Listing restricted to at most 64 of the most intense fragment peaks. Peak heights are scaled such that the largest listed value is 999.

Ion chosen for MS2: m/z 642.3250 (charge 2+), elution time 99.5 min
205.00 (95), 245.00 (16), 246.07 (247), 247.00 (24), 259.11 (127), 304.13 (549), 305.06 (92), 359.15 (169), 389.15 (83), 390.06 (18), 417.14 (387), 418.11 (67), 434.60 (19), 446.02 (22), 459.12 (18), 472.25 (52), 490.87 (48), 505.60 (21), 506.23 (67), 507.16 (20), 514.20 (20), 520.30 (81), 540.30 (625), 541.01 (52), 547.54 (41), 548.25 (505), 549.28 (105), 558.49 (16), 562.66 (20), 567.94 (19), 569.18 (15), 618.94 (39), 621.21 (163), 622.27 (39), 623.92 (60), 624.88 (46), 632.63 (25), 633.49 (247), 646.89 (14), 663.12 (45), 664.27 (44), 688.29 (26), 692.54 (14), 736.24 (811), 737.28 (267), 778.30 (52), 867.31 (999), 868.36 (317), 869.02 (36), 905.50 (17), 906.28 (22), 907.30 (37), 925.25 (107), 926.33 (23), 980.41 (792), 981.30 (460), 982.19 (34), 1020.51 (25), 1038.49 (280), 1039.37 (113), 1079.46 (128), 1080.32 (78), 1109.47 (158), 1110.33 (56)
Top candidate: GFVLMDDFLAR (confidence 99%)
Monoisotopic mass: 1282.6380 Da; Precursor mass error: -2.0 ppm; Intensity explained: 89%; Bonds covered: 9 of 10; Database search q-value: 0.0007; Protein: Uncharacterized protein (PMACD_LOCUS2881, A0A821NLR2); Location: 176-186; Observed mass: 1282.635 Da; Residues whose order the peaks leave open: G1-F2
Marked peaks: y2 246.07, y3 359.15, y4 506.23, y5 621.21, y6 736.24, y7 867.31, y8 980.41, y8^2 490.87, y9 1079.46, y9^2 540.30, b2 205.00, b3 304.13, b4 417.14, b5 548.25, b6 663.12, b7 778.30, b8 925.25, b9 1038.49, b10 1109.47, b8-H2O 907.30, b9-H2O 1020.51, a4 389.15, precursor-H2O^2 633.49, b4 13C 418.11, y4 13C 507.16, b5 13C 549.28, y5 13C 622.27, y6 13C 737.28, y7 13C 868.36, b8 13C 926.33, y8 13C 981.30, b9 13C 1039.37, y9 13C 1080.32, b10 13C 1110.33

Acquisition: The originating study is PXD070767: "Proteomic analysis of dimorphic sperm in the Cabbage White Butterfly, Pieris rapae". Sample organism: Pieris rapae rapae. Sample conditions: health: wild-caught adult male. The protein sample was treated with trypsin for digestion. Acquisition: CID on Orbitrap Fusion Lumos. Expect fragment mass errors of up to 0.5 m/z.